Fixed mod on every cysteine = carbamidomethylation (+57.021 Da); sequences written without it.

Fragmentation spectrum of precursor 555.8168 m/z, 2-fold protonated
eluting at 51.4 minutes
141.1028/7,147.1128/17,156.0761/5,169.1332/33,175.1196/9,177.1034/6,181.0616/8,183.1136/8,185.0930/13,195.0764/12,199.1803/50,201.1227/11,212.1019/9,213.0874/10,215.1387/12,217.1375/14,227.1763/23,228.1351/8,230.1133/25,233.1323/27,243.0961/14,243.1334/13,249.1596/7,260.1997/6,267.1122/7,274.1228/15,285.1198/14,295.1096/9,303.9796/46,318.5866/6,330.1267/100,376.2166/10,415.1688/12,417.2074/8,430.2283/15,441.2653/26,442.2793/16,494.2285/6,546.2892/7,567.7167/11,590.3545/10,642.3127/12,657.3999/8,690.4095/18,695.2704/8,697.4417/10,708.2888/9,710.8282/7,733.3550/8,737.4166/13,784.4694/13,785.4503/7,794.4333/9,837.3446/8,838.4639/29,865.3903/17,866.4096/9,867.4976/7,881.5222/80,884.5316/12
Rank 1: TQPSAALPGLR
P(correct): 0.99
Lower-ranked matches: none found
PTMs: none
Monoisotopic mass: 1109.6193 Da
Precursor mass error: -0.2 ppm
From protein: CKLF like MARVEL transmembrane domain containing 3 (CMTM3, A0A3Q1MQY9)
Position in protein: 49-59
Organism: Bos taurus
Observed mass: 1109.619 Da
Residues whose order the peaks leave open: T1-Q2, A5-L7, P8-L10
Annotated peaks: y1 175.1196; b2-H2O 212.1019; b2-NH3 213.0874; b2 230.1133; y9++ 441.2653; y4 442.2793; y7 697.4417; y8 784.4694; y9 881.5222

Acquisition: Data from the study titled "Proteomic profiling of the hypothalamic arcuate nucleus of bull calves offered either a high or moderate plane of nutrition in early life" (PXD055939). The origin of the sample is Bos taurus. Experimental condition: material: hypothalamic arcuate nucleus. Peptides were produced with trypsin as the protease. Fragmentation was carried out by HCD, with Q Exactive HF as the instrument.